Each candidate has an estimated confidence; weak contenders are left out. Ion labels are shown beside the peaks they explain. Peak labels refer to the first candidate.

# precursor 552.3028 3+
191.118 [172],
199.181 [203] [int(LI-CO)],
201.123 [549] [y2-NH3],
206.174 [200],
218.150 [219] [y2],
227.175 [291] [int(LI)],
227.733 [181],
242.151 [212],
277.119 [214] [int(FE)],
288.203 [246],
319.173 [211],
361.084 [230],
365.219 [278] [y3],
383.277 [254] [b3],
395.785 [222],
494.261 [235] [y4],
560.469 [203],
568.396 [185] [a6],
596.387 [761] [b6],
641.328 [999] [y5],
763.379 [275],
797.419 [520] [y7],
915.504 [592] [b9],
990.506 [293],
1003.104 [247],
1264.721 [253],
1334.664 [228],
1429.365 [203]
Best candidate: RLIVGGFDGVFEFAK (99%)
Precursor mass error: -0.8 ppm
Intensity explained: 61%
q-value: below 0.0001
Organism: Chlorobaculum tepidum
Observed mass: 1653.887 Da
Order not fixed by the main ion series: R1-I3, V4-G6, F7-D8, A14-K15

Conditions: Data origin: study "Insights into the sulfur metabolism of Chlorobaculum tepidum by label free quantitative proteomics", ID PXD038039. Organism: Chlorobaculum tepidum TLS. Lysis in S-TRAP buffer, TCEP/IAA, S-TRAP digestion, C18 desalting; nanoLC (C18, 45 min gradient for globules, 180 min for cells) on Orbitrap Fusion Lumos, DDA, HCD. Experimental condition: material: whole cell lysate; time: 40 hours post incubation. Digestion was done with trypsin. The spectra were recorded with HCD fragmentation.